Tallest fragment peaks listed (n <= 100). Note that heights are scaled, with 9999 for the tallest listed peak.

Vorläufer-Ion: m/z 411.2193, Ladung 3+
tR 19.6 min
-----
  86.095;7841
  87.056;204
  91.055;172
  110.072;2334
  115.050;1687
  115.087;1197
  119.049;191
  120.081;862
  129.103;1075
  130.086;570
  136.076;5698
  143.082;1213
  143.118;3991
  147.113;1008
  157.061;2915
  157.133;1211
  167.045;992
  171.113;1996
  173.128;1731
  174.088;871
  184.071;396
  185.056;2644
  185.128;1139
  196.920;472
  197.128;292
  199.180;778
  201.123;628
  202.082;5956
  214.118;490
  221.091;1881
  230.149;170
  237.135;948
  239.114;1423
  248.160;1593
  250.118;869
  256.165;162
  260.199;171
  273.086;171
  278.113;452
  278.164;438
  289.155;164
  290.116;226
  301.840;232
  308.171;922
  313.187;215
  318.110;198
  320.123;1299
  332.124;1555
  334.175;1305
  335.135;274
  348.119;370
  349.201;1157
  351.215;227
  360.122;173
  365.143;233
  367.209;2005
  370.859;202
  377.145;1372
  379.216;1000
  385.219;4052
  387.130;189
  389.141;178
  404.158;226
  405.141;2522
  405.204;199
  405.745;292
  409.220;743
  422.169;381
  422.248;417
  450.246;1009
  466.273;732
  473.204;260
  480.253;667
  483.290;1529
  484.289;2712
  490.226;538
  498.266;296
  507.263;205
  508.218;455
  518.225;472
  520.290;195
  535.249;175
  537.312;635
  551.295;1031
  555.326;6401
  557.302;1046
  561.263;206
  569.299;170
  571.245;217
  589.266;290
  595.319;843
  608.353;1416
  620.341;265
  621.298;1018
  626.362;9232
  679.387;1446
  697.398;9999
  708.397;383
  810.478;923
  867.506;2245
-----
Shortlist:
1. SNYGLAAAVHTK [very strong]
Calculated mass: 1230.6357 Da | Explained intensity: 77% | Taxon: Sordaria macrospora | Neutral mass: 1230.636 Da
Interpreted peaks: y1 at 147.113, y2 at 248.160, y3 at 385.219, y4 at 484.289, y5 at 555.326, y5 2+ at 278.164, y6 at 626.362, y7 at 697.398, y7 2+ at 349.201, y8 at 810.478, y8 2+ at 405.745, y9 at 867.506, b2 at 202.082, b3 at 365.143, b4 at 422.169, b5 at 535.249, y1-H2O at 129.103, y1-NH3 at 130.086, y2-H2O at 230.149, y3-H2O at 367.209, y4-H2O at 466.273, y5-H2O at 537.312, y6-H2O at 608.353, y7-H2O at 679.387, b2-H2O at 184.071, b2-NH3 at 185.056, b3-NH3 at 348.119, b4-H2O at 404.158, b4-NH3 at 405.141, b5-NH3 at 518.225, b6-NH3 at 589.266, a2 at 174.088, AA-CO internal at 115.087, AA internal at 143.082, GL-CO internal at 143.118, LA-CO internal at 157.133, GL internal at 171.113, LA internal at 185.128, AAA internal at 214.118, YG internal at 221.091, VH internal at 237.135, HT internal at 239.114, NY-CO internal at 250.118, LAA internal at 256.165, NY internal at 278.113, AVH internal at 308.171, GLAA internal at 313.187, YGL internal at 334.175, NYG internal at 335.135, AVHT internal at 409.220, immonium L/I at 86.095, immonium N at 87.056, immonium H at 110.072, immonium Y at 136.076

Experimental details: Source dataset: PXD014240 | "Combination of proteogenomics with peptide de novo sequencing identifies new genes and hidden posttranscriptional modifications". Organism: Sordaria macrospora. Recorded for this sample: strain: R19027 (wild type); genotype: wild type; genome: PRJNA391581; material: mycelium; time: 7 days; medium: BMM liquid medium; method: trypsin digestion, pH 8. Peptides were produced with trypsin as the protease.